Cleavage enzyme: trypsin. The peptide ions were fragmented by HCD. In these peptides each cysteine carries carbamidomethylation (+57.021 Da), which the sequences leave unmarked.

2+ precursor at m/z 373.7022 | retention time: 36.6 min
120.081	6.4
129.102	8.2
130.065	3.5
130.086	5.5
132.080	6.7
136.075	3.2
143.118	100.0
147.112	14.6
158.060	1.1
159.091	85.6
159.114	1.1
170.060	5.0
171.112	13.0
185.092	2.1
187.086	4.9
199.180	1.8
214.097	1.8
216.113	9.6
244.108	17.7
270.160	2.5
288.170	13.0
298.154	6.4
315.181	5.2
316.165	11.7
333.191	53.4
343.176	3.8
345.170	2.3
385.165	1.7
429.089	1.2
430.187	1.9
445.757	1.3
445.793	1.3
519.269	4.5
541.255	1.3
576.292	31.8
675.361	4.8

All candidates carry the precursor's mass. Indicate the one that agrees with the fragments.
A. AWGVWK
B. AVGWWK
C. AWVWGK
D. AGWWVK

The peptide is AVGWWK (B). b and y ion matches: 3 for A, 6 for B, 2 for C and 2 for D.

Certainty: almost certain, 99%
Peaks accounted for:
| m/z | ion |
|---|---|
| 129.10 | y1-H2O |
| 130.09 | y1-NH3 |
| 143.12 | a2 |
| 147.11 | y1 |
| 159.09 | imm(W) |
| 171.11 | b2 |
| 216.11 | GW-CO internal |
| 244.11 | GW internal |
| 315.18 | y2-H2O |
| 316.17 | y2-NH3 |
| 333.19 | y2 |
| 343.18 | VGW internal |
| 430.19 | GWW internal |
| 519.27 | y3 |
| 576.29 | y4 |
| 675.36 | y5 |